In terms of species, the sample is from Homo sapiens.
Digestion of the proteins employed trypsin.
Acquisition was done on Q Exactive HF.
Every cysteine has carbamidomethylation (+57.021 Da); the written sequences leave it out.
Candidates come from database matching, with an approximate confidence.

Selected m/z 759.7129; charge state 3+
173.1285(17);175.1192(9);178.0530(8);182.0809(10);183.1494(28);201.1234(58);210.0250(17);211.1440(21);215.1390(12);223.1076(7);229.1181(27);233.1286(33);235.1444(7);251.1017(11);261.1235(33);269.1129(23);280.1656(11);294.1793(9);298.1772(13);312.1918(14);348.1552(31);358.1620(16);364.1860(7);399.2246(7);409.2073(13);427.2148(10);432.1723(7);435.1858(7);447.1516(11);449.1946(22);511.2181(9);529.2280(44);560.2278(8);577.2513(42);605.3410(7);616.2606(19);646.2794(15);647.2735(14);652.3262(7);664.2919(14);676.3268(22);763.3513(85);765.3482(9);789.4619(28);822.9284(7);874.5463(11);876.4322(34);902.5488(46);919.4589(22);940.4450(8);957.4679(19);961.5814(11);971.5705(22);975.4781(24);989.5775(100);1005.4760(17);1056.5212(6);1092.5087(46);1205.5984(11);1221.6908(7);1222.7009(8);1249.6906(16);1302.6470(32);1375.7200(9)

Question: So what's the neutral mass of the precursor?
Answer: That works out to 2276.117 Da: (m/z − 1.00728) × 3.

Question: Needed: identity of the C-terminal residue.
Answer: The residue is arginine (R).

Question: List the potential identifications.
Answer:
1. QGYDLSPLTPLSELSVQCNR (99%)

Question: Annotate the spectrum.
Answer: 175.12 y1+ | 280.17 internal LSP-H2O | 294.18 internal PLT-H2O | 298.18 internal LSP | 312.19 internal PLT | 399.22 internal SPLT | 432.17 y3-NH3+ | 447.15 b4-NH3+ | 449.19 y3+ | 560.23 b5-NH3+ | 646.28 b6-H2O+ | 647.27 b6-NH3+ | 664.29 b6+ | 676.33 y5+ | 763.35 y6+ | 876.43 y7+ | 957.47 b9-H2O+ | 975.48 b9+ | 1005.48 y8+ | 1092.51 y9+ | 1205.60 y10+ | 1302.65 y11+